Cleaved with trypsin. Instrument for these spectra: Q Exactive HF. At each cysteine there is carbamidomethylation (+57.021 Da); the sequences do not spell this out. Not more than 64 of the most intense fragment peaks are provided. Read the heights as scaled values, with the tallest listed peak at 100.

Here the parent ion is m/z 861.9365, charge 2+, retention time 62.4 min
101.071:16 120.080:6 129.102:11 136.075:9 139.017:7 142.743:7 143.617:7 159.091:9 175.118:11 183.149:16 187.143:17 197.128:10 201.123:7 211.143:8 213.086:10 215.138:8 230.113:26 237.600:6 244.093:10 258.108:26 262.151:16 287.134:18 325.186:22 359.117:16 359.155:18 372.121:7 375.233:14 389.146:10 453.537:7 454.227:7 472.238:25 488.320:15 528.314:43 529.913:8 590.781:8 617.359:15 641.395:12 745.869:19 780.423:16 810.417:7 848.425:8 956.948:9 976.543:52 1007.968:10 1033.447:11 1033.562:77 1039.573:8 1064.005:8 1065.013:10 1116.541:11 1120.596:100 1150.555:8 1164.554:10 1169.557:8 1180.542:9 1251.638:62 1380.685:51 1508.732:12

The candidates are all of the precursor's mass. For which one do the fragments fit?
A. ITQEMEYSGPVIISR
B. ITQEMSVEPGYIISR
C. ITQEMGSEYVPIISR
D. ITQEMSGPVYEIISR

ITQEMSGPVYEIISR (D).

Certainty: 99%
Marked peaks: 101.071 is imm(Q) | 136.075 is imm(Y) | 175.118 is y1 | 187.143 is a2 | 197.128 is b2-18 | 201.123 is internal IS | 215.138 is b2 | 230.113 is internal TQ | 258.108 is internal QE | 262.151 is y2 | 325.186 is b3-18 | 359.155 is internal TQE | 375.233 is y3 | 389.146 is internal QEM | 454.227 is b4-18 | 472.238 is b4 | 488.320 is y4 | 617.359 is y5 | 745.869 is y13-18(2+) | 780.423 is y6 | 976.543 is y8 | 1033.562 is y9 | 1120.596 is y10 | 1251.638 is y11 | 1380.685 is y12 | 1508.732 is y13